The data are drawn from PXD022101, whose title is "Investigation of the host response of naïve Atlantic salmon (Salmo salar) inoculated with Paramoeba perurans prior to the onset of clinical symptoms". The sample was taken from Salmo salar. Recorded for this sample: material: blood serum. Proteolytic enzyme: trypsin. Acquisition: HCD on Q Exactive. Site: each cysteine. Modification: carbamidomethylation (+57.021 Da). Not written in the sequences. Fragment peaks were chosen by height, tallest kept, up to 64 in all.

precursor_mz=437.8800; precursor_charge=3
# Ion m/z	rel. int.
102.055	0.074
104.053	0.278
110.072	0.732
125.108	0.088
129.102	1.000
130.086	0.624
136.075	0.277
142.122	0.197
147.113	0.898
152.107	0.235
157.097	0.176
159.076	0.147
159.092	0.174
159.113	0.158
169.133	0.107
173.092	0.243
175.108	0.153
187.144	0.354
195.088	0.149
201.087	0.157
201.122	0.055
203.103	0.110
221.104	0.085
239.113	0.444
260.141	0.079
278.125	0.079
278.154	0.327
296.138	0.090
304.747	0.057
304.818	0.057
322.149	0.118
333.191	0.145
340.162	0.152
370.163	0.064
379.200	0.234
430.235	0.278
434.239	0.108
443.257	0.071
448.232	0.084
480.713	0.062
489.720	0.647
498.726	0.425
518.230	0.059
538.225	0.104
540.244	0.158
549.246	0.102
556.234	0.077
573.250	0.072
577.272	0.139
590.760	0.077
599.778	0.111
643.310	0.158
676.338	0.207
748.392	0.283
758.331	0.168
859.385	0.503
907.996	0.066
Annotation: 147.113 is y1; 278.154 is y2; 379.200 is y3; 643.310 is y5; 758.331 is y6; 859.385 is y7; 498.726 is y8++; 549.246 is y9++; 599.778 is y10++; 129.102 is y1-H2O; 130.086 is y1-NH3; 260.141 is y2-H2O; 489.720 is y8-H2O++; 540.244 is y9-H2O++; 187.144 is a2; 175.108 is TT-CO internal; 203.103 is TT internal; 221.104 is TH-H2O internal; 239.113 is TH internal; 322.149 is TTH-H2O internal; 340.162 is TTH internal; 104.053 is imm(M); 110.072 is imm(H); 136.075 is imm(Y)
Peptide call: LTTHTDTYTMK (99%)
Calculated monoisotopic mass: 1310.6177 Da
Precursor mass error: +0.4 ppm
Cleavages seen: 9 of 10
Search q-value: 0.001
Order not fixed by the main ion series: T7-Y8